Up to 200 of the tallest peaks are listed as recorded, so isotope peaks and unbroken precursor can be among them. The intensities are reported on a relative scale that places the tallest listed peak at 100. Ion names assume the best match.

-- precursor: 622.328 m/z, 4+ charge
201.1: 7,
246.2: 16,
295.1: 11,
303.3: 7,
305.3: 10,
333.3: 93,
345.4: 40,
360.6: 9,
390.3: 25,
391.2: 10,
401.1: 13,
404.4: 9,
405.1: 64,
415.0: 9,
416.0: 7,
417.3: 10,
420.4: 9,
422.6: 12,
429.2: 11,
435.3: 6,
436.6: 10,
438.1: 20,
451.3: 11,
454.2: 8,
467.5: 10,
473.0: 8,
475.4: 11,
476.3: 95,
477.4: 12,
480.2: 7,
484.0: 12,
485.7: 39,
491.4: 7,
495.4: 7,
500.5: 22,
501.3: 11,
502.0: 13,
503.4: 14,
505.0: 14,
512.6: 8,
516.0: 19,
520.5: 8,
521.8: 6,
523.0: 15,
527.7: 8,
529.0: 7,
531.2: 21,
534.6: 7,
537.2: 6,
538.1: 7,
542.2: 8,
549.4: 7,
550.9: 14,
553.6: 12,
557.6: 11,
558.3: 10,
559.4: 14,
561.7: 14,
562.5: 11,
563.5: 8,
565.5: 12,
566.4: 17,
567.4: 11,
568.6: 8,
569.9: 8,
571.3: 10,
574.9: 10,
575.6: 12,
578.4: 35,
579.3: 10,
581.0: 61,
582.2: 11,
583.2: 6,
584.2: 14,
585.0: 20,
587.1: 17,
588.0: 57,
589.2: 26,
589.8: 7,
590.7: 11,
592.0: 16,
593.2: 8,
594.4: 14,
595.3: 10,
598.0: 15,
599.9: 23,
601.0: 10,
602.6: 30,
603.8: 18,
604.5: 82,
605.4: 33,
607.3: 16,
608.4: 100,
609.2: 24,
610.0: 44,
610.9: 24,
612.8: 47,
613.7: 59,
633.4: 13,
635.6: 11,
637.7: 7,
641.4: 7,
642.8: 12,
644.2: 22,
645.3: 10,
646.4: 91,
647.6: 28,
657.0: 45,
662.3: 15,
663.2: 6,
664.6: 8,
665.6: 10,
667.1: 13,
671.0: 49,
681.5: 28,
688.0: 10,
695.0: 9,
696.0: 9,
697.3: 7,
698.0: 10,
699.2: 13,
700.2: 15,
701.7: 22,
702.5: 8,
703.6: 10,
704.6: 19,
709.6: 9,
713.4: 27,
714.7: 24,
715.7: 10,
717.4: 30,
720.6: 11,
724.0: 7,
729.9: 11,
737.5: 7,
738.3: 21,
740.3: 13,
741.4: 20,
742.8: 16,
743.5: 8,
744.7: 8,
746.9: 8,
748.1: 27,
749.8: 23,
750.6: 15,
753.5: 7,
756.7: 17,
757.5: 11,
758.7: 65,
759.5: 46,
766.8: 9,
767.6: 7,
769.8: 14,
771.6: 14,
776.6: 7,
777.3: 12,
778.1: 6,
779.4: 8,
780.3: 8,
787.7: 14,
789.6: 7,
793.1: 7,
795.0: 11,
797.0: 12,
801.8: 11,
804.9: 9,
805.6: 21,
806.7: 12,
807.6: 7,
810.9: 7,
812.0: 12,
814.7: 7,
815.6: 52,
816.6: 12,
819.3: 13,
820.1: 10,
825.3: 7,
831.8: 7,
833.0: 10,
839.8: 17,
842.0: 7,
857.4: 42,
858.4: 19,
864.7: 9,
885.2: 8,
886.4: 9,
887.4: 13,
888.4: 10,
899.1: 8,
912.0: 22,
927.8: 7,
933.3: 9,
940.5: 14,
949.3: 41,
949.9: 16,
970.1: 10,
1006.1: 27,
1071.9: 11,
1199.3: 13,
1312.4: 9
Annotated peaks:
201.1,b2+
246.2,y2+
345.4,y3+
401.1,b4+
476.3,y4+
477.4,y4+ isotope
588.0,y11++
646.4,y6+
647.6,y6+ isotope
657.0,b12++
713.4,b13++
717.4,y7+
758.7,y14++ or b7+
815.6,y15++
842.0,b15++
857.4,b8+
858.4,b8+ isotope
949.3,b18++
1006.1,b19++
1071.9,b20++
First choice: AESLVEEVINDIIQESAGIMVAR [0.99]
Mods: none
Chemical formula: C106H180N28O38S
Matched intensity: 21%
Backbone bonds with an ion: 12 of 22
Neutral mass: 2485.283 Da

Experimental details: Species in the dataset: Bathymodiolus thermophilus and Bathymodiolus azoricus. Recorded for this sample: material: gill tissue. The protease here was trypsin. Fragment m/z values are accurate only to about 0.5.